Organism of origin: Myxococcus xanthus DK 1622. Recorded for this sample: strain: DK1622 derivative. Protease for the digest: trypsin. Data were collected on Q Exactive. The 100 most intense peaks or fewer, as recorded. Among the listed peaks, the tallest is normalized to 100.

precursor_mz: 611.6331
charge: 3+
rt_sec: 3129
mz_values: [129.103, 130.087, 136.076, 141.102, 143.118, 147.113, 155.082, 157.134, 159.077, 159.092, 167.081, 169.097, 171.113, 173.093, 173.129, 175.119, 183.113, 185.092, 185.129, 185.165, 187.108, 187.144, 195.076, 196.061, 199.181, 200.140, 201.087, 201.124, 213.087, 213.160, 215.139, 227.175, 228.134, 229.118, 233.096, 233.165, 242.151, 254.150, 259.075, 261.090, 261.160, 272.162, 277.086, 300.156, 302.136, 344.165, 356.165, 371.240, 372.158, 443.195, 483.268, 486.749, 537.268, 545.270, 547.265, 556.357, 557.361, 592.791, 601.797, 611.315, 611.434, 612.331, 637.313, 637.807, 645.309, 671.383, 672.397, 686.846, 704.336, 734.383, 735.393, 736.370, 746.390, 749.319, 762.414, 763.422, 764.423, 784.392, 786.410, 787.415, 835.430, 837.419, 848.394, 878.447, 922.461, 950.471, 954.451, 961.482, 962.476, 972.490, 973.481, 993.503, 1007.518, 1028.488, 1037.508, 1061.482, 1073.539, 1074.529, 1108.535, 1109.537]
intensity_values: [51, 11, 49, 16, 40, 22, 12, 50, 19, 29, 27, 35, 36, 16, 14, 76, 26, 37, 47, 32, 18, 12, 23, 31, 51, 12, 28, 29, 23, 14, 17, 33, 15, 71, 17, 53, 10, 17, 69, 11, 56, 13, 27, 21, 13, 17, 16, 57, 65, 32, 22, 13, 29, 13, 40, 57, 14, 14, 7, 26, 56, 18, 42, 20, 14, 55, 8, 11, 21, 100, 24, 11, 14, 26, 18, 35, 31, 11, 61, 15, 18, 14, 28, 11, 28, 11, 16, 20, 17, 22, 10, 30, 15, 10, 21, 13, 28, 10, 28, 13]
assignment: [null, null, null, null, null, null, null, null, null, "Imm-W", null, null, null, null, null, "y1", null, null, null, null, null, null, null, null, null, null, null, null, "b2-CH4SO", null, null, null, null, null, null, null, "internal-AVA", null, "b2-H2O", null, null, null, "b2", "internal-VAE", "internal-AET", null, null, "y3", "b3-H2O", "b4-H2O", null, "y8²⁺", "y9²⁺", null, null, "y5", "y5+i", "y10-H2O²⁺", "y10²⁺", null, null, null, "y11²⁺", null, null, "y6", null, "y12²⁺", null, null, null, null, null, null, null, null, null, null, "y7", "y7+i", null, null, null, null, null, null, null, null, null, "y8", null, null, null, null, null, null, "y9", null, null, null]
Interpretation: EM[Oxidation]LAVAETWDN[Deamidated]GKPVR, high
Modifications: oxidation on M2 and deamidation on N11; Cleavages seen: 11 of 15; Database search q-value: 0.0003; Organism: Myxococcus xanthus; Precursor neutral mass: 1831.877 Da